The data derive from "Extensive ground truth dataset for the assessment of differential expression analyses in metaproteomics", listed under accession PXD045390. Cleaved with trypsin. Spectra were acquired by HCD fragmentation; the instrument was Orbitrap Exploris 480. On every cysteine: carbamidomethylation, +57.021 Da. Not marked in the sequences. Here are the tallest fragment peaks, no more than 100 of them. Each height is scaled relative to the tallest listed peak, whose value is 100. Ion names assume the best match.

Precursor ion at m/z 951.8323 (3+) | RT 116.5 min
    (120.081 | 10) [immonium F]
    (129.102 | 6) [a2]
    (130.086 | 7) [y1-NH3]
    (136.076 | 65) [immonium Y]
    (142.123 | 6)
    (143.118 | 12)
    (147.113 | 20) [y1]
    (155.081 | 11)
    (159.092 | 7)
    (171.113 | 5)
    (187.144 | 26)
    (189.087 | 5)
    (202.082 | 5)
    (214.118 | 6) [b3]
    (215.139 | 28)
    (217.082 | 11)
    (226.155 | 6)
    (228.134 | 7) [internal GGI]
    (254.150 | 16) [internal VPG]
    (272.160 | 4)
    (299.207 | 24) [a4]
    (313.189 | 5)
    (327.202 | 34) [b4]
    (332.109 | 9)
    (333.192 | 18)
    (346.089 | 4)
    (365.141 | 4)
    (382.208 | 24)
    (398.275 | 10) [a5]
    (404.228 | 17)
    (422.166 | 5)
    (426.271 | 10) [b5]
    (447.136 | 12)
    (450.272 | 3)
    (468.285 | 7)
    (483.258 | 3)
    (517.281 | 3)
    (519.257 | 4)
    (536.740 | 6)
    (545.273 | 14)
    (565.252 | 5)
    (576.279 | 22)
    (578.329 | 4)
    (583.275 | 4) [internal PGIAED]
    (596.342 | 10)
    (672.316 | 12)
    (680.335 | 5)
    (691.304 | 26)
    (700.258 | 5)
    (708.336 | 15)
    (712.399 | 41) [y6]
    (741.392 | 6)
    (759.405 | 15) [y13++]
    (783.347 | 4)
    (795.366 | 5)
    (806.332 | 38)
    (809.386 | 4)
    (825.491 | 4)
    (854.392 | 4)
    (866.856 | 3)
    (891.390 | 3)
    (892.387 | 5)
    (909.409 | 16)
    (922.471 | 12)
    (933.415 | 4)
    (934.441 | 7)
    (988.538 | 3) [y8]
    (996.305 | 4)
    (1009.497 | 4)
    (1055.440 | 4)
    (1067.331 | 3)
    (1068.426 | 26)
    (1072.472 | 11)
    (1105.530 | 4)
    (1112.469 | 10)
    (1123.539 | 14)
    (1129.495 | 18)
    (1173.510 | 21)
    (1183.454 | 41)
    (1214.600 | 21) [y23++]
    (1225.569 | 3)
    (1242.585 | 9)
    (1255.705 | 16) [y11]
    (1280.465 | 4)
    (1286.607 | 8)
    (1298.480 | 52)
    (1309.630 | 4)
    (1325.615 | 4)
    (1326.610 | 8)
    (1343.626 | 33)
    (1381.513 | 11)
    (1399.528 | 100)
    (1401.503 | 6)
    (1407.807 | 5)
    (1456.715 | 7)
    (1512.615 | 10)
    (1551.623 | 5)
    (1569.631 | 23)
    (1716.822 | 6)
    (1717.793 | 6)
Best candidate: VGGIVPGIAEDAEAGFDPGLYIPPKDQK [probable, 90%]
PTMs: none
Calculated mass: 2852.4596 Da
Mass error: +5.4 ppm
Cleavages seen: 8 of 27
Protein match: 3-oxoacyl-[acyl-carrier-protein] synthase 2 (fabF2, Q1MGM0)
Location: 48-75
Neutral mass: 2852.475 Da
Apparently also in the isolation window: ITPGVQYYSNYGITDDDFDDGDAWK (3+, m/z 952.41): 215.139 b2, 333.192 y2, 404.228 y3, 468.285 b5, 519.257 y4, 576.279 y5, 596.342 b6, 691.304 y6, 806.332 y7, 922.471 b8, 1009.497 b9, 1068.426 y9, 1123.539 b10, 1183.454 y10, 1286.607 b11, 1298.480 y11, 1343.626 b12, 1399.528 y12, 1456.715 b13, 1512.615 y13, 1569.631 y14